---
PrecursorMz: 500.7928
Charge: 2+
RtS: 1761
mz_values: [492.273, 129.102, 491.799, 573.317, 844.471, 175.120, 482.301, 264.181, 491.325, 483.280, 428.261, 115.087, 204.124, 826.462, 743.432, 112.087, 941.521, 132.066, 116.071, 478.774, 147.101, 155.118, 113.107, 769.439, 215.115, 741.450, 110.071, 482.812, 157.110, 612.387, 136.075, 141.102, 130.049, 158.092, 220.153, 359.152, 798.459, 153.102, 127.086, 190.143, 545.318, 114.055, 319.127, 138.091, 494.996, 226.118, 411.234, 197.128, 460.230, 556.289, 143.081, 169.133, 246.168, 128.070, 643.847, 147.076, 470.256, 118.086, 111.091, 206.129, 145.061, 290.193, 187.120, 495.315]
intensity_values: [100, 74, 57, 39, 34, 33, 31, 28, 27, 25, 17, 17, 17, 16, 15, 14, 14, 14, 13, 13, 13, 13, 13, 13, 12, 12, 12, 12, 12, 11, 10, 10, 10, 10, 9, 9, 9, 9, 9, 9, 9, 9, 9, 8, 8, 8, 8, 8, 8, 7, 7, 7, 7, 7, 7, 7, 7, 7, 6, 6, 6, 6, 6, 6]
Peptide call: RTMALPVGR
Confidence in the match: 99%
Other possibilities: n/a
Calculated monoisotopic mass: 999.5648 Da | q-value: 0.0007 | From protein: Anaphase-promoting complex subunit 1 (ANAPC1, Q9H1A4) | Location: 1076-1084 | Protein's organism: Homo sapiens | Observed mass: 999.571 Da | Order taken from the database: P6-V7
Identified fragments:
imm R-NH3	112.087
y1-H2O	157.110
y1-NH3	158.092
y1	175.120
y2-NH3	215.115
y4-NH3	411.234
y4	428.261
b4	460.230
prec-NH3 2+	492.273
b5-NH3	556.289
b5	573.317
y6	612.387
y7	743.432
b7	769.439
b8	826.462
y8	844.471

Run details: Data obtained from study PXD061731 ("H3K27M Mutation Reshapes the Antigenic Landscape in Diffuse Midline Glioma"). The sample was obtained from Homo sapiens. Conditions of this sample: strain: BT245; material: cells; genotype: H3K27M knockout (mutant H3F3A allele disrupted); health: diffuse midline glioma, H3K27-altered; treatment: untreated; medium: tumour stem medium; extract: HLA class I immunoprecipitation (W6/32). These are peptides measured without any protease digest. The measurements used Orbitrap Exploris 480 as the mass spectrometer and HCD for fragmentation.